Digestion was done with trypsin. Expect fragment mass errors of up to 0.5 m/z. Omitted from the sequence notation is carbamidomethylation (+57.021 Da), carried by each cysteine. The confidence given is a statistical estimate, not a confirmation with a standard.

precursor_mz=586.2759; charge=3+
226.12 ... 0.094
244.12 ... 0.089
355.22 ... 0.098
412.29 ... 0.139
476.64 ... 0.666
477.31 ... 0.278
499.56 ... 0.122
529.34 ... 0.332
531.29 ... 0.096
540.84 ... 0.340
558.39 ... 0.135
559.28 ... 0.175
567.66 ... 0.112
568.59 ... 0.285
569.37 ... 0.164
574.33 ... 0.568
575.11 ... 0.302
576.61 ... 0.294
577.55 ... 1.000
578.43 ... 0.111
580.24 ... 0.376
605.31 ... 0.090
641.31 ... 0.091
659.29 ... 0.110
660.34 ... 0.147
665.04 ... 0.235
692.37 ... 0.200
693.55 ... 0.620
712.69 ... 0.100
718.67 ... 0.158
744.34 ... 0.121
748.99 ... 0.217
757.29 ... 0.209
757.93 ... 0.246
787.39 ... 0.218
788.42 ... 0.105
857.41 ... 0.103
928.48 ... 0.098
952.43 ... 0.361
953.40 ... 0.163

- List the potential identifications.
  QDQGFTKPYSEETAR, probability 99%

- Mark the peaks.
  244.12 = b2 | 355.22 = b3-17 or y9-18(3+) | 412.29 = b4-17 | 476.64 = y4 or y8(2+) | 540.84 = y9(2+) | 558.39 = b5-18 | 559.28 = b5-17 | 605.31 = y5 | 641.31 = b11(2+) | 660.34 = b6-17 | 665.04 = y11(2+) | 692.37 = y6 | 693.55 = y12(2+) | 952.43 = y8 | 953.40 = y8 M+1

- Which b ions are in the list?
  b2 and b11.

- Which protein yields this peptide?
  AFG3-like protein 2 (CGI_10019392, K1PNC7), residues 696 to 710 (shared; other genes: 3).

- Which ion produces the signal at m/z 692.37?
  Assignment for m/z 692.37: y6, i.e. the last 6 residues (SEETAR), charge 1+.

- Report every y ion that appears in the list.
  y5, y6, y8, y9, y11 and y12.